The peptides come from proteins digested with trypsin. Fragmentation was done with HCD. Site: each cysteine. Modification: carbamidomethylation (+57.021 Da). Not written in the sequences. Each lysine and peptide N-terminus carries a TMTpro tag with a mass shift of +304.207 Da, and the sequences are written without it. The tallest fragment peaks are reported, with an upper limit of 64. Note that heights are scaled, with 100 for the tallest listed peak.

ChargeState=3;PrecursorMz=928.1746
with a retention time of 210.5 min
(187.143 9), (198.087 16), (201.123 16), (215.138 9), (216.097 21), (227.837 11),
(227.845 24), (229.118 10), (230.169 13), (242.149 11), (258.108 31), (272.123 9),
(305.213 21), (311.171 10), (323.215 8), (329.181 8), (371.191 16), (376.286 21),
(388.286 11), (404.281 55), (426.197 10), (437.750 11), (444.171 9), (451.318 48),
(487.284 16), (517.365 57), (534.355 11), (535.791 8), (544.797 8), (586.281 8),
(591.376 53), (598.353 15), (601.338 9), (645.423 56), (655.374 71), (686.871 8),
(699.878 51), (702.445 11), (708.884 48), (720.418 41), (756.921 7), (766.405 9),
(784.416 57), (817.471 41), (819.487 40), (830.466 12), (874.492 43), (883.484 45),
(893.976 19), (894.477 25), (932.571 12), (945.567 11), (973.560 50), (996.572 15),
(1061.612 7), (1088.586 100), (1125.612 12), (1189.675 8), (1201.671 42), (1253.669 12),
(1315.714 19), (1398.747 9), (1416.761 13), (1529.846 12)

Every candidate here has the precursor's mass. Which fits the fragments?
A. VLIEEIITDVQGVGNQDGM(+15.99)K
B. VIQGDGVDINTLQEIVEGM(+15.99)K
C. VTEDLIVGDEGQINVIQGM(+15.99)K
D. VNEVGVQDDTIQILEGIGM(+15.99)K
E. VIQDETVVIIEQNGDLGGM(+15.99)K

(B)

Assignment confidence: 0.99
Assignments: 451.318 = y(1) +K, 598.353 = y(2) +M(+15.99), 655.374 = y(3) +G, 784.416 = y(4) +E, 883.484 = y(5) +V, 996.572 = y(6) +I, 1125.612 = y(7) +E, 1253.669 = y(8) +Q, 404.281 = b(1) +V, 517.365 = b(2) +I, 645.423 = b(3) +Q, 702.445 = b(4) +G, 817.471 = b(5) +D, 874.492 = b(6) +G, 973.560 = b(7) +V, 1088.586 = b(8) +D, 1201.671 = b(9) +I, 1315.714 = b(10) +N, 1416.761 = b(11) +T, 1529.846 = b(12) +L, 534.355 = y(2)-CH4SO, 591.376 = y(3)-CH4SO, 720.418 = y(4)-CH4SO, 766.405 = y(4)-H2O, 819.487 = y(5)-CH4SO, 932.571 = y(6)-CH4SO, 1061.612 = y(7)-CH4SO, 1189.675 = y(8)-CH4SO, 1398.747 = b(11)-H2O, 376.286 = a(1), 945.567 = a(7), 187.143 = internal TL-CO, 198.087 = internal NT-H2O, 201.123 = internal DI-CO, 215.138 = internal TL, 216.097 = internal NT, 229.118 = internal DI, 242.149 = internal IQ, 258.108 = internal QE, 272.123 = internal DGV, 311.171 = internal INT-H2O, 329.181 = internal INT, 371.191 = internal LQE, 305.213 = cleaved tag